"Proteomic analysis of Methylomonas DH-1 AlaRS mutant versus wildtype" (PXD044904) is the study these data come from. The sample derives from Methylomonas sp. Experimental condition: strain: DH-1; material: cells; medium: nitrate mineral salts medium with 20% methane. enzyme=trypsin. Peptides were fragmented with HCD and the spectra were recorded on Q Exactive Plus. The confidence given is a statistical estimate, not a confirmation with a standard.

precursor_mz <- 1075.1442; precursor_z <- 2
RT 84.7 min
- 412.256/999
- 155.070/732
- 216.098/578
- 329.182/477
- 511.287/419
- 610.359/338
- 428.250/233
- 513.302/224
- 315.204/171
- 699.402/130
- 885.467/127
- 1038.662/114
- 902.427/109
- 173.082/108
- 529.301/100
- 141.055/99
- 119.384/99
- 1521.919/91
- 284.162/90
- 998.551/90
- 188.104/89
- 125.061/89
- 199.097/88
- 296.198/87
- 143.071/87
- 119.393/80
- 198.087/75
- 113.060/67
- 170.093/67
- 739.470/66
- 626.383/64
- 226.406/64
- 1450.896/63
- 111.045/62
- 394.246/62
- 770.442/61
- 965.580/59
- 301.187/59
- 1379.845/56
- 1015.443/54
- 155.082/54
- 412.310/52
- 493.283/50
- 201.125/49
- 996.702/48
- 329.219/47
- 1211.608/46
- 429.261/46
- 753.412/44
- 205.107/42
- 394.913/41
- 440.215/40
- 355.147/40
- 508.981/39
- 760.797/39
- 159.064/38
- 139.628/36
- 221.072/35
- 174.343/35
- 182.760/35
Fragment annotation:
y3 +PAK: 315.204
y4 +P: 412.256
y5 +T: 513.302
y6 +L: 626.383
y7 +L: 739.470
y10 +SLV: 1038.662
y13 +DLL: 1379.845
y14 +A: 1450.896
y15 +A: 1521.919
b2 +[Carbamidomethyl]-SA: 216.098
b3 +L: 329.182
b4 +V: 428.250
b5 +T: 529.301
b7 +VA: 699.402
b8 +A: 770.442
b9 +D: 885.467
b10 +L: 998.551
y2-NH3: 201.125
y4-H2O: 394.246
b2-H2O: 198.087
b5-H2O: 511.287
b6-H2O: 610.359
a2: 188.104
a3: 301.187
Top candidate: [Carbamidomethyl]-SALVTVAADLLSLVLLTPPAK - medium, 75% or another sequence or form - very low, 25%
Neutral mass: 2148.274 Da